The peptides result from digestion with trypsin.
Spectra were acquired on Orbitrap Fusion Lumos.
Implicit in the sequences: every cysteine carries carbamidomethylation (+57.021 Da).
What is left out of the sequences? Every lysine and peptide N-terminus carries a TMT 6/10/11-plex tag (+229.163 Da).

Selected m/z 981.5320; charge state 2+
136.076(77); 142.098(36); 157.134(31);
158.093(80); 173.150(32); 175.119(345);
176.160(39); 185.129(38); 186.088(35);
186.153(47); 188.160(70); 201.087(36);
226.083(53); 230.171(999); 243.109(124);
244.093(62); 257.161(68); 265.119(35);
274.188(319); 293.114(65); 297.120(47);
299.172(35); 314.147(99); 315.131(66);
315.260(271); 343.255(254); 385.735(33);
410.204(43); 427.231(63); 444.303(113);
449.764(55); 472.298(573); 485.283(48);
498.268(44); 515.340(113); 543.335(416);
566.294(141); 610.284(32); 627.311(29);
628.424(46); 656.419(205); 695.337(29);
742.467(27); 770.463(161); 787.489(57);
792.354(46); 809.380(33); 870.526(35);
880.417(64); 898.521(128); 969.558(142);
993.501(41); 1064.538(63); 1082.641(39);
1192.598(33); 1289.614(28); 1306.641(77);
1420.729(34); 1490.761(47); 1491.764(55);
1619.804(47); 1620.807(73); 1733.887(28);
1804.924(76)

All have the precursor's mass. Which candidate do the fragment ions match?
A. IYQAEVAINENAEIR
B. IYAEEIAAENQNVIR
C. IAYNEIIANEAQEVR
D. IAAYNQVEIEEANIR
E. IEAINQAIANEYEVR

E, i.e. IEAINQAIANEYEVR.

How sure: 0.99
Assigned peaks: imm. Y (136.076), internal-AI-CO (157.134), y1-NH3 (158.093), y1 (175.119), internal-AI (185.129), internal-AN (186.088), internal-EA (201.087), internal-NE-H2O (226.083), cleaved tag (230.171), internal-NQ (243.109), internal-NE (244.093), y2-NH3 (257.161), internal-EY-CO (265.119), y2 (274.188), internal-EY (293.114), internal-ANE-H2O (297.120), internal-AIN (299.172), internal-NQA (314.147), internal-ANE (315.131), a1 (315.260), b1 (343.255), internal-AINQ (427.231), a2 (444.303), b2 (472.298), a3 (515.340), b3 (543.335), y4 (566.294), a4 (628.424), b4 (656.419), y5 (695.337), a5 (742.467), b5 (770.463), y6-NH3 (792.354), y6 (809.380), a6 (870.526), y7 (880.417), b6 (898.521), b7 (969.558), y8 (993.501), y9 (1064.538), b8 (1082.641), y10 (1192.598), y11-NH3 (1289.614), y11 (1306.641), y13 (1490.761), y13 M+1 (1491.764), y14 (1619.804), y14 M+1 (1620.807)